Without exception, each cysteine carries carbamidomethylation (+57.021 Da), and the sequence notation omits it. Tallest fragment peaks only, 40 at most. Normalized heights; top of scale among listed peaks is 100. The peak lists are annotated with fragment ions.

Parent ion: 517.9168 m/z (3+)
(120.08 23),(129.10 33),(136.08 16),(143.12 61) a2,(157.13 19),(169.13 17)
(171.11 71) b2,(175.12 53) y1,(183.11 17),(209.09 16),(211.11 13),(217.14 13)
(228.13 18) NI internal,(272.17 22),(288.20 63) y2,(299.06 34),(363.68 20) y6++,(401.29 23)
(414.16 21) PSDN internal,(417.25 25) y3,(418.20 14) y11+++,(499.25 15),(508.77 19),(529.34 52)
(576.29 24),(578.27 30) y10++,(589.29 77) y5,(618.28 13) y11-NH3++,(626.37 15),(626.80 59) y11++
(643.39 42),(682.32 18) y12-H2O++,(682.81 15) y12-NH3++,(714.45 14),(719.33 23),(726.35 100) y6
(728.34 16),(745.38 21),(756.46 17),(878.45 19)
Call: VAEPSDNIHGDELR
Confidence: firm, 99%
Monoisotopic mass: 1550.7325 Da
Precursor mass error: -2.5 ppm
Bonds covered: 8 of 13
Neutral mass: 1550.729 Da
Stretches of unproven order: V1-A2, S5-I8, G10-D11

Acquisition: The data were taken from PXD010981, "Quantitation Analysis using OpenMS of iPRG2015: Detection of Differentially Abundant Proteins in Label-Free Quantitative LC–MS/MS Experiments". Source organism: Saccharomyces cerevisiae. Sample conditions: strain: S288c (ATCC 204508); material: tryptic digest of whole cells with spiked-in protein digests; spike-in mixture: sample 1. Digestion was done with trypsin. Which instrument and fragmentation? Q Exactive and HCD.